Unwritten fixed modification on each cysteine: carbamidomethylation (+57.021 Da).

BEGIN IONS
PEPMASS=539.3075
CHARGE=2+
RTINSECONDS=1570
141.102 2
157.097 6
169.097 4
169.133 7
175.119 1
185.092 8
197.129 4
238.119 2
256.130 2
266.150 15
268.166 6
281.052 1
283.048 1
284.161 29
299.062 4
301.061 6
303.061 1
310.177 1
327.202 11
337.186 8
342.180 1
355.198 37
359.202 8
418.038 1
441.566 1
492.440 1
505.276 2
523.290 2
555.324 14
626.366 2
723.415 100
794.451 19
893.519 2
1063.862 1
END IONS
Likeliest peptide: SPVAPAPVPSR
ID confidence: 0.99
Other contenders: none
Modifications: none; Formula: C48H80N14O14; Bonds covered: 7 of 10; Source protein: Jupiter microtubule associated homolog 1 (JPT1, Q9UK76); Order taken from the database: S1-P2, P7-V8, P9-S10
Peak identities: 175.119: y1, 359.202: y3, 555.324: y5, 626.366: y6, 723.415: y7, 794.451: y8, 893.519: y9, 185.092: b2, 284.161: b3, 355.198: b4, 523.290: b6, 342.180: y3-NH3, 266.150: b3-H2O, 337.186: b4-H2O, 505.276: b6-H2O, 157.097: a2, 327.202: a4, 141.102: internal-AP-CO, 169.097: internal-AP, 169.133: internal-PV-CO, 197.129: internal-PV, 268.166: internal-PVA

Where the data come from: The biological source of the sample is Homo sapiens. Fragment ions were generated by HCD.